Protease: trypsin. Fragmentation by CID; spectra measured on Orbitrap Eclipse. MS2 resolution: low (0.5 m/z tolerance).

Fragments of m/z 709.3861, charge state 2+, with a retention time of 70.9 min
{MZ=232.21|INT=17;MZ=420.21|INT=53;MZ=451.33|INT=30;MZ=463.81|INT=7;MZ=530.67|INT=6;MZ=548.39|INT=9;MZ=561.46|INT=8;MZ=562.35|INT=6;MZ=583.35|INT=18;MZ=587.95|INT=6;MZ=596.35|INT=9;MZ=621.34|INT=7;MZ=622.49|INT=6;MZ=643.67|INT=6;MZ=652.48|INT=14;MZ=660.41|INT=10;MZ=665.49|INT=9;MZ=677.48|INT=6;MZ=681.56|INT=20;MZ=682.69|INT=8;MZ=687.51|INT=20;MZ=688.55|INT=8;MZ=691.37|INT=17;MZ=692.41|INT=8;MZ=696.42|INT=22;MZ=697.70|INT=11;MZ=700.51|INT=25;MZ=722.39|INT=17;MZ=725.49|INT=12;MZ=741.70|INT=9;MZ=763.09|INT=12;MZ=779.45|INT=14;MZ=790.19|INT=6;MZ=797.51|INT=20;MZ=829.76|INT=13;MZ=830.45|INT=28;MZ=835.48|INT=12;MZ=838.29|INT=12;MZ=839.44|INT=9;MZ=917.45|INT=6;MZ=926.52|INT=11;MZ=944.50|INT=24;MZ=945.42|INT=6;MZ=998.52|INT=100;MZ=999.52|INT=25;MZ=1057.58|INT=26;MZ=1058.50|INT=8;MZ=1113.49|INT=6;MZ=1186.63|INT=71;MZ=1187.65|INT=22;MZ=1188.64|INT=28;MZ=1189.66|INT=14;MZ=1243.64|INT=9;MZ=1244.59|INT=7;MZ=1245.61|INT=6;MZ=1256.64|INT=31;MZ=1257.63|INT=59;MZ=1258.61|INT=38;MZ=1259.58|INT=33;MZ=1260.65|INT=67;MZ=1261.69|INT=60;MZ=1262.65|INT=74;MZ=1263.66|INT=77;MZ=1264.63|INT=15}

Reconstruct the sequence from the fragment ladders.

Taking the precursor at m/z 709.3861 with its charge of 2+, we get a neutral mass of 1416.758 Da.

We read the y series from the C-terminus, starting from water plus a proton (19.018):
y2 232.21: +213.19 = possibly G + R, or N + V (order not shown)
y? 621.34: +389.13 = an unassigned stretch
y? 722.39: +101.05 = T
y? 835.48: +113.09 = L/I
y? 998.52: +163.04 = Y
Step from the final y ion to the whole peptide (MH+): 419.24 = D with the terminal +304.21

b series, N-terminal end first, starting from the mass of a proton (1.007):
b1 420.21: +419.20 = D with the terminal +304.21
b2 583.35: +163.14 = Y
b3 696.42: +113.07 = L/I
b4 797.51: +101.09 = T
b5 944.50: +146.99 = F
b6 1057.58: +113.08 = L/I
b7 1186.63: +129.05 = E
b8 1243.64: +57.01 = G
Going from the last b ion to the whole peptide (MH+ minus water): 156.11 = R

The matched peptide reads [+304.2071]-DYITFIEGR and has a calculated mass of 1416.757 Da. The masses do not tell L from I, so that choice is not read from the ladders.

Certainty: 99%
Peak identities: y2 (232.21); b1 (420.21); b2 (583.35); y5 (621.34); b3 (696.42); prec-18(2+) (700.51); y6 (722.39); b4-18 (779.45); b4 (797.51); y7 (835.48); b5-18 (926.52); b5 (944.50); b5 M+1 (945.42); y8 (998.52); y8 M+1 (999.52); b6 (1057.58); b6 M+1 (1058.50); b7 (1186.63); b7 M+1 (1187.65); b8 (1243.64); b8 M+1 (1244.59)